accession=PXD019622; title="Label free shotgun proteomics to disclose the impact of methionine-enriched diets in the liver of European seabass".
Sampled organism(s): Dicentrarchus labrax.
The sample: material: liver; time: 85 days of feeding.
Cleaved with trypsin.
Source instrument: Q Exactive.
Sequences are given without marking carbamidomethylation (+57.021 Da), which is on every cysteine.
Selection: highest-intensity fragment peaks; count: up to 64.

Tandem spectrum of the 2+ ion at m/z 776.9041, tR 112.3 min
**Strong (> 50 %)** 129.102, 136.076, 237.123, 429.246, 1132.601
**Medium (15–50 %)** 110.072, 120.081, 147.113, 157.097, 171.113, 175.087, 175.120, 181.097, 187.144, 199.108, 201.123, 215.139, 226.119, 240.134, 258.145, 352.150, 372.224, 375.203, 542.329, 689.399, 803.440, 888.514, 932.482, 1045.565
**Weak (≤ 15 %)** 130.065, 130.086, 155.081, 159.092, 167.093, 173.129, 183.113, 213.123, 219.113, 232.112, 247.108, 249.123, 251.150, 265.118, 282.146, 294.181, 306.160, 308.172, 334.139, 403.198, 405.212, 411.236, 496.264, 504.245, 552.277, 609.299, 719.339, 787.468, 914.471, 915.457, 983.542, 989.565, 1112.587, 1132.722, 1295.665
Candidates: {"GVTYSLENFLGPQK": "very strong, 99%"}
Elemental formula: C71H109N17O22; Precursor mass error: +0.2 ppm; Backbone bonds with an ion: 11 of 13; Species: Dicentrarchus labrax
Peaks accounted for: immonium F 120.081, a2 129.102, y1-17 130.086, immonium Y 136.076, y1 147.113, internal GP 155.081, b2 157.097, internal LG 171.113, internal VT-28 173.129, internal VT-18 183.113, internal VT 201.123, internal PQ 226.119, internal TY-28 237.123, b3-18 240.134, internal TY-18 247.108, b3 258.145, internal TY 265.118, internal TYS-18 334.139, internal TYS 352.150, y3 372.224, internal NFL 375.203, b4-18 403.198, y4-18 411.236, y4 429.246, internal LENF 504.245, y5 542.329, y6 689.399, y7 803.440, y8-18 914.471, y8-17 915.457, y8 932.482, y9 1045.565, y10 1132.601, y11 1295.665